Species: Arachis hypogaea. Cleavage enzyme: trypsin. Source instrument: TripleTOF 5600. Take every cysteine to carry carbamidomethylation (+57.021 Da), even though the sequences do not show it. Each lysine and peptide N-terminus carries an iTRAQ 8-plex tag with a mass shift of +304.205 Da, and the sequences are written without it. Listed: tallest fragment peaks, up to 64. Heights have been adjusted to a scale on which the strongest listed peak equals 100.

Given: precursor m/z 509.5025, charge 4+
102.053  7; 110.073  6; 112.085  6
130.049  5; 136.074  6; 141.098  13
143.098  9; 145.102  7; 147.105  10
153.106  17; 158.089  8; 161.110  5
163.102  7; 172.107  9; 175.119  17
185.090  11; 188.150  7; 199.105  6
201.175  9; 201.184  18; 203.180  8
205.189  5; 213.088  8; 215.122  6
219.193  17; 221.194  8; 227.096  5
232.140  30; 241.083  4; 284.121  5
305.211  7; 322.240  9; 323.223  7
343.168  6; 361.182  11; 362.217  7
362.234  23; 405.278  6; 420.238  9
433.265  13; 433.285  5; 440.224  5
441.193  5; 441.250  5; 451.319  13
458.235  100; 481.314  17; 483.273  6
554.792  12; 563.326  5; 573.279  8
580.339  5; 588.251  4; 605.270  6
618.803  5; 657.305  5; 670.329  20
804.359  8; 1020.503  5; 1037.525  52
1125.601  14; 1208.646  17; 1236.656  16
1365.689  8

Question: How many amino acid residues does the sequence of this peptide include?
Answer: A total of 15 residues.

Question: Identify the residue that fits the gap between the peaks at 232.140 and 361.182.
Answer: They sit 129.042 apart, and that matches glutamate (E) (residue mass 129.043).

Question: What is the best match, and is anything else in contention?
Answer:
  QFGREDAQEPDPEGR (confident, 99%)

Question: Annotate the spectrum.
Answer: 175.119: y1 +R, 232.140: y2 +G, 361.182: y3 +E, 458.235: y4 +P, 670.329: y6 +PD, 433.265: b1 +Q, 580.339: b2 +F, 1037.525: b6, 554.792: b7^2 +A, 1365.689: b9 +QE, 343.168: y3-18, 440.224: y4-18, 1020.503: b6-17, 405.278: a1, 213.088: internal-PD, 284.121: internal-PEG, 102.053: imm(E), 305.211: tag ion

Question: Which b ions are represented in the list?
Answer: b1, b2, b6, b7 and b9.

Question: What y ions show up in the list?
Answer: y1, y2, y3, y4 and y6.

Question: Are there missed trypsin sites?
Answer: It contains 1, located after R4.

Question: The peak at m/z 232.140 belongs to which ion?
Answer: At m/z 232.140: y2, corresponding to the last 2 residues (GR), charge 1+.